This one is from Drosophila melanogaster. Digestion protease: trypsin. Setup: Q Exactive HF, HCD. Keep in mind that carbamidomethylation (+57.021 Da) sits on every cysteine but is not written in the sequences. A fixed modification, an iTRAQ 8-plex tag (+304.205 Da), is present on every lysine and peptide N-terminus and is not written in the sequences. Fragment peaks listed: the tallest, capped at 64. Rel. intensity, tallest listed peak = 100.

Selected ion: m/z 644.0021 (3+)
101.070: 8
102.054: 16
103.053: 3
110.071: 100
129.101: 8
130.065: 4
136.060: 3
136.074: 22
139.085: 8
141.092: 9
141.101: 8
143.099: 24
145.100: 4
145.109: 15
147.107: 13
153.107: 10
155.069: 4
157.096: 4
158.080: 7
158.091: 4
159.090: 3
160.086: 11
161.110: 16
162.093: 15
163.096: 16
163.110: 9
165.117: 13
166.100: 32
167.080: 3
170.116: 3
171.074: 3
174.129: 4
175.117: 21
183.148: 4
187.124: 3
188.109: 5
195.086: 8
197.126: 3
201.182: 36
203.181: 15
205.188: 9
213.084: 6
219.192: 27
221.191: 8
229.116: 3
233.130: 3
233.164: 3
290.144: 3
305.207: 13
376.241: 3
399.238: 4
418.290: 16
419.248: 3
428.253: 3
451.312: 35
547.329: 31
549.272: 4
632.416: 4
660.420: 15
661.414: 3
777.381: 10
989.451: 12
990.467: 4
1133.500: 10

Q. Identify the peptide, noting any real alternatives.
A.
1) LELHGSPDVESWTR (prob. 0.99)

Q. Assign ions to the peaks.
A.
H immonium: 110.071
b2+: 547.329
y1+: 175.117
b1+: 418.290
E immonium: 102.054
b3+: 660.420
intact tag: 305.207
y8+: 989.451
y10+: 1133.500
y6+: 777.381
y1-NH3+: 158.091
b4++: 399.238
a3+: 632.416
y4+: 549.272
W immonium: 159.090

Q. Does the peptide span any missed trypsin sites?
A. Zero.

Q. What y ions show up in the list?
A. y1, y4, y6, y8 and y10.

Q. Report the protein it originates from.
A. Cytosol aminopeptidase (S-Lap3, Q961W5), residues 189 to 202.